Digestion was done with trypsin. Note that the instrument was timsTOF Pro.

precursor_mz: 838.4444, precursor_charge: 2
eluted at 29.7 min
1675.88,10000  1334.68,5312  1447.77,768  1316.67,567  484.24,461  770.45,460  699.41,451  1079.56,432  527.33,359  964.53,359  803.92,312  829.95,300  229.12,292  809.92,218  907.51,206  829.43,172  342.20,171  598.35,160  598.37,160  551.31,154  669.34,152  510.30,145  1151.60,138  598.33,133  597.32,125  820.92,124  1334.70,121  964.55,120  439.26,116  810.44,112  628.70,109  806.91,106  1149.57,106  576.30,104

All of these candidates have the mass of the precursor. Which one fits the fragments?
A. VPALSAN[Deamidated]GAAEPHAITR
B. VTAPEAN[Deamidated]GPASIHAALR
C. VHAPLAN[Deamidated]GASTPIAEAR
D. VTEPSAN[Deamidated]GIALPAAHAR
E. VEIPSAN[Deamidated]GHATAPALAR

Selected: E, VEIPSAN[Deamidated]GHATAPALAR.

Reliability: 99%
Assignments: y5 at 527.33, y6 at 598.37, y7 at 699.41, y8 at 770.45, y9 at 907.51, y10 at 964.53, y11 at 1079.56, y14 at 1334.68, y15 at 1447.77, b2 at 229.12, b3 at 342.20, b4 at 439.26, b6 at 597.32, b12 at 1149.57, y5-NH3 at 510.30, y14-H2O at 1316.67, precursor-H2O++ at 829.43, precursor at 1675.88